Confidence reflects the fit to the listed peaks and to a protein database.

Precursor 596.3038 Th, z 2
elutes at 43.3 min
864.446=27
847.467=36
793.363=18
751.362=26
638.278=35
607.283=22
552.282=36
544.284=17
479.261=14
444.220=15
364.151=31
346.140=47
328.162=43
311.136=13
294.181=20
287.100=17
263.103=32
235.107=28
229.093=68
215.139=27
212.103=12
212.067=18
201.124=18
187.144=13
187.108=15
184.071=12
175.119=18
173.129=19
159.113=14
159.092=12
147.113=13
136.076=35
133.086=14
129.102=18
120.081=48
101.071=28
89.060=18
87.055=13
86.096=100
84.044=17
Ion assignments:
- Imm-L/I, 86.096
- a1, 87.055
- Imm-F, 120.081
- y1-H2O, 129.102
- y1, 147.113
- b2-NH3, 212.067
- b2, 229.093
- int DF-CO, 235.107
- int DF, 263.103
- y2, 294.181
- b3-NH3, 311.136
- b3, 328.162
- y6, 638.278
- y7, 751.362
- y8, 864.446
Best candidate: NNVLIGGDDFK [secure]
Calculated mass: 1190.5932 Da
Intensity explained: 49%
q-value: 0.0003
Neutral mass: 1190.593 Da
Order not fixed by the main ion series: G6-D9

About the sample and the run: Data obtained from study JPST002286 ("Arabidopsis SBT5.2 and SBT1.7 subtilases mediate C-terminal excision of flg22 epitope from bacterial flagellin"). Digestion of the proteins employed trypsin. The peptide ions were fragmented by HCD; the mass spectrometer was Q Exactive.